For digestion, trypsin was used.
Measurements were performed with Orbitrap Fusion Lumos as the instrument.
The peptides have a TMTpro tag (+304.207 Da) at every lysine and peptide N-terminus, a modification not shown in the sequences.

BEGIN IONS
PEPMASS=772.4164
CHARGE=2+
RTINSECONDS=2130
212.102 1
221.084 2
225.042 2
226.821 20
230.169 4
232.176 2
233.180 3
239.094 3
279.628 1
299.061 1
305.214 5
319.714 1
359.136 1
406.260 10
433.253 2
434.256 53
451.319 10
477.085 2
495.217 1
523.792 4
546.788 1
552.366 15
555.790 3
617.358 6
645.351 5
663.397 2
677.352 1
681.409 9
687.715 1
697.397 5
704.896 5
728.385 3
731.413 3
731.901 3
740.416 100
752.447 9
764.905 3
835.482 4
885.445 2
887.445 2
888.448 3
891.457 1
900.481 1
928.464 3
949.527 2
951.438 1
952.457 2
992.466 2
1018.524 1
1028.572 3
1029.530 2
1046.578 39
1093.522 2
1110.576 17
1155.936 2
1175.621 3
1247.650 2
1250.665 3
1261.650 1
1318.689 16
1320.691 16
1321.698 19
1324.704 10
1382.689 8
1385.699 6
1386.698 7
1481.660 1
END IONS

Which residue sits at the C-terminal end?
Lysine (K)

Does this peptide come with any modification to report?
Yes, the following: oxidation on M4.

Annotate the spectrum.
305.214: cleaved tag | 359.136: int(PNM(+15.99)) | 406.260: a1 | 434.256: b1 | 451.319: y1 | 523.792: y7-64^2 | 546.788: y7-18^2 | 552.366: y2 | 555.790: y7^2 | 617.358: a3 | 645.351: b3 | 663.397: y3-18 | 681.409: y3 | 728.385: b4-64 | 740.416: prec-64^2 | 752.447: y4 | 835.482: y5-64 | 928.464: b6-64 | 949.527: y6-64 | 992.466: b6 | 1046.578: y7-64 | 1093.522: b7 | 1110.576: y7

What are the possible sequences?
EPNM(+15.99)AETK
Confidence: 99%